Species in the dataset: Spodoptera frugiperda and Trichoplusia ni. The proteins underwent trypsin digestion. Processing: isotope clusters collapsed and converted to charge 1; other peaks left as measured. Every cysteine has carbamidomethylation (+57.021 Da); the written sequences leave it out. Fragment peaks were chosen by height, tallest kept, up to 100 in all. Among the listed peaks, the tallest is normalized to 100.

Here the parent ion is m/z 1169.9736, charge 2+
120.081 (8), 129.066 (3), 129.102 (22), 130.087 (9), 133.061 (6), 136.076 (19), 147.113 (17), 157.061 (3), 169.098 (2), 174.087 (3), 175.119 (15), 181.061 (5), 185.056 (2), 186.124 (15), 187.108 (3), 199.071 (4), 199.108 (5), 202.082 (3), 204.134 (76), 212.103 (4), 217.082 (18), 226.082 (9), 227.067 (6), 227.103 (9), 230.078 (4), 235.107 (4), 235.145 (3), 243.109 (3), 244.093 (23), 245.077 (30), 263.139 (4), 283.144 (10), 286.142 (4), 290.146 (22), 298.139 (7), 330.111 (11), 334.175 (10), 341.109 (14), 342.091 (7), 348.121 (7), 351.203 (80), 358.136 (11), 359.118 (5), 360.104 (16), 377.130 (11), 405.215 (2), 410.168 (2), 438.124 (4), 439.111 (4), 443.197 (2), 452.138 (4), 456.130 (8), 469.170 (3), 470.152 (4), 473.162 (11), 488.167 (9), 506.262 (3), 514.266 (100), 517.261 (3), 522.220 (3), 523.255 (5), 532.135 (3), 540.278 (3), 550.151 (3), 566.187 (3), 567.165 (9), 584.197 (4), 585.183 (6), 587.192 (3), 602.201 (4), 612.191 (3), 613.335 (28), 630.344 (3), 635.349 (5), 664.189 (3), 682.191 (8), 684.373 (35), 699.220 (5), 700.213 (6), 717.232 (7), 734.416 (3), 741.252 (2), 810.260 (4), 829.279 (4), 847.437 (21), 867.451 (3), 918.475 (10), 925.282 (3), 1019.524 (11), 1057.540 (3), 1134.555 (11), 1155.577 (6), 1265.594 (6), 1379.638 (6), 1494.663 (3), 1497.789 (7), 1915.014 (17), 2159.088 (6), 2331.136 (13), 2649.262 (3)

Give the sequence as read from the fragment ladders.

The 2+ precursor at m/z 1169.9736 corresponds to a neutral mass of 2337.933 Da.

y ladder as read from the C-terminus, with water plus a proton (19.018) as the base:
y1 147.113: +128.095 = K
y2 204.134: +57.021 = G
y3 351.203: +147.069 = F
y4 514.266: +163.063 = Y
y5 613.335: +99.069 = V
y6 684.373: +71.038 = A
y7 847.437: +163.064 = Y
y8 918.475: +71.038 = A
y9 1019.524: +101.049 = T
y10 1134.555: +115.031 = D
y11 1265.594: +131.039 = M
y12 1379.638: +114.044 = N
y13 1494.663: +115.025 = D
Subtracting the last y ion from MH+: 844.28 = a gap, left open

Starting from a proton (1.007), the b series reads from the N-terminus:
b2 245.077: +244.070 = tentatively D + E, or M(+15.99) + P, order unknown
b3 360.104: +115.027 = D
b4 488.167: +128.063 = Q
b5 602.201: +114.034 = N
b6 717.232: +115.031 = D

From b 717.232, y 1494.663 and the neutral mass: 128.05 = Q

That gives [244.070 Da]DQNDQDNMDTAYAVYFGK; these steps do not settle the rest.

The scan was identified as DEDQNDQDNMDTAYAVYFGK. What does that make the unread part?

- DE: calculated 244.070, observed 244.070
The peptide's calculated mass is 2337.933 Da.

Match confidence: 0.99
What each peak is: [(120.081, "imm(F)"), (129.102, "y1-H2O"), (130.087, "y1-NH3"), (136.076, "imm(Y)"), (147.113, "y1"), (186.124, "y2-H2O"), (187.108, "y2-NH3"), (202.082, "internal ND-CO"), (204.134, "y2"), (217.082, "a2"), (227.067, "b2-H2O"), (230.078, "internal ND"), (235.107, "internal AY"), (235.145, "internal VY-CO"), (243.109, "internal QN"), (244.093, "internal DQ"), (245.077, "b2"), (263.139, "internal VY"), (330.111, "internal MDT-H2O"), (334.175, "y3-NH3"), (342.091, "b3-H2O"), (348.121, "internal MDT"), (351.203, "y3"), (358.136, "internal DQN"), (359.118, "internal DQD"), (360.104, "b3"), (405.215, "internal AYAV"), (470.152, "b4-H2O"), (473.162, "internal DQND"), (488.167, "b4"), (514.266, "y4"), (584.197, "b5-H2O"), (585.183, "b5-NH3"), (602.201, "b5"), (613.335, "y5"), (684.373, "y6"), (699.220, "b6-H2O"), (700.213, "b6-NH3"), (717.232, "b6"), (847.437, "y7"), (918.475, "y8"), (1019.524, "y9"), (1134.555, "y10"), (1265.594, "y11"), (1379.638, "y12"), (1494.663, "y13")]